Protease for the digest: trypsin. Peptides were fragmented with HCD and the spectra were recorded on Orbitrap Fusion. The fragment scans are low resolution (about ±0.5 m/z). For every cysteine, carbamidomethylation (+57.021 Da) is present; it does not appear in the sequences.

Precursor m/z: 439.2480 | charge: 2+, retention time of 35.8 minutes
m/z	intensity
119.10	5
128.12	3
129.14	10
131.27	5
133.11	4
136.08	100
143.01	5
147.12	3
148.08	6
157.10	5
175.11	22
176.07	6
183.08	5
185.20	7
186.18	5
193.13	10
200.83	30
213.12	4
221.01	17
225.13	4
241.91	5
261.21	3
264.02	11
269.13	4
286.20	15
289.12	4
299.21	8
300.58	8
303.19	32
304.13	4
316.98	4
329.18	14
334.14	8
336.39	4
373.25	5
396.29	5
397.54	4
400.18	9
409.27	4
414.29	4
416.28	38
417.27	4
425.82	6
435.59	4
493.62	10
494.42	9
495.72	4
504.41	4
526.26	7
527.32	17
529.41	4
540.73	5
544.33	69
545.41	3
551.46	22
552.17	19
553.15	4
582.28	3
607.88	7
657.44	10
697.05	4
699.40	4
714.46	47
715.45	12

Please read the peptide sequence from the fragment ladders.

The precursor sits at m/z 439.2480 with charge 2+, so the neutral mass is 876.481 Da.

From the C-terminus, the y series, with water plus one proton (19.018) as its origin:
y1 175.11: +156.09 = R
y2 303.19: +128.08 = K/Q
y3 416.28: +113.09 = L/I
y4 544.33: +128.05 = K/Q
y5 657.44: +113.11 = L/I
y6 714.46: +57.02 = G
Step from the final y ion to the whole peptide (MH+): 163.03 = Y

The b ladder begins at 1.007 (a proton) and is read from the N-terminus:
b2 221.01: +220.00 = a gap (could be G + Y, in either order)
b3 334.14: +113.13 = L/I

Matched peptide: YGIQIQR. Calculated mass: 876.482 Da. Caveat: nothing in these steps tells L from I or K from Q.

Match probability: 99%
Explained peaks:
- y1, 175.11
- y2, 303.19
- y3, 416.28
- y4, 544.33
- y5, 657.44
- y5²⁺, 329.18
- y6, 714.46
- b2, 221.01
- b3, 334.14
- y1-H2O, 157.10
- y2-NH3, 286.20
- y4-NH3, 527.32
- a2, 193.13
- y3 M+1, 417.27
- y4 M+1, 545.41
- y6 M+1, 715.45